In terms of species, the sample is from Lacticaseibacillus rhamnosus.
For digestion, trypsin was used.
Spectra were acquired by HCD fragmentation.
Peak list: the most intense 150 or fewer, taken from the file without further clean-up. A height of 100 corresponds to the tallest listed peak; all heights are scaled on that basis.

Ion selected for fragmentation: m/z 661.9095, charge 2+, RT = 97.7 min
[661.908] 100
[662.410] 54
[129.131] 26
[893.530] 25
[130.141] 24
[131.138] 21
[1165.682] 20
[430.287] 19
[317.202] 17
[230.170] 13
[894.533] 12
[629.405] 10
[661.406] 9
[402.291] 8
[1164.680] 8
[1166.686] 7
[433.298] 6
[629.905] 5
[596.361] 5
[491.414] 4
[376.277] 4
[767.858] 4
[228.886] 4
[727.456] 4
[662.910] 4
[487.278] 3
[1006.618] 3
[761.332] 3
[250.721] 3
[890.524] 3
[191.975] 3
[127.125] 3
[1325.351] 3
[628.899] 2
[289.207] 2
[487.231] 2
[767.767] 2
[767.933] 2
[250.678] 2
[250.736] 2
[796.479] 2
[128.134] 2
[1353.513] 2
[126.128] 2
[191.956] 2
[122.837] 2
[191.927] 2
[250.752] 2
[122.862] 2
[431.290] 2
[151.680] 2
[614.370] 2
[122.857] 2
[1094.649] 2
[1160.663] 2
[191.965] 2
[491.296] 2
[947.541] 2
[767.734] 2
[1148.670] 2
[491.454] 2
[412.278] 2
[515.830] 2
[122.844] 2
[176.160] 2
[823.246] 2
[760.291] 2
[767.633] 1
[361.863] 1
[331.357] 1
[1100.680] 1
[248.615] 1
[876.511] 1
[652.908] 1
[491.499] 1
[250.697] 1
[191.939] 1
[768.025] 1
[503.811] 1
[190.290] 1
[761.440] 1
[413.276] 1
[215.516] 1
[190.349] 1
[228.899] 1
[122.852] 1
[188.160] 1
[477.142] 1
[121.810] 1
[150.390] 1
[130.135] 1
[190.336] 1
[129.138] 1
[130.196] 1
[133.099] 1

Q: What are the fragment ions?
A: 126.128 tag reporter; 127.125 tag reporter; 128.134 tag reporter; 129.131 tag reporter; 129.138 tag reporter; 130.135 tag reporter; 130.141 tag reporter; 131.138 tag reporter; 230.170 whole tag; 289.207 a1+; 317.202 b1+; 376.277 y1+; 402.291 a2+; 412.278 b2-H2O+; 430.287 b2+; 431.290 b2+ M+1; 433.298 y2+; 503.811 y7++; 596.361 y3+; 614.370 b4+; 652.908 precursor-H2O++; 661.908 precursor++; 662.410 precursor++ M+1; 662.910 precursor++ M+2; 727.456 b5+; 796.479 y5+; 876.511 y6-NH3+; 890.524 b6+; 893.530 y6+; 894.533 y6+ M+1; 947.541 b7+; 1006.618 y7+

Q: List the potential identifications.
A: (+229.16)-SIPSLYGK(+229.16)
Estimated confidence: 99%
Not ruled out: none

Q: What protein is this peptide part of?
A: Glycosyl transferase (H0N82_07855, A0A853J4L2), residues 54 to 61 (not unique: other genes encoding it, 1).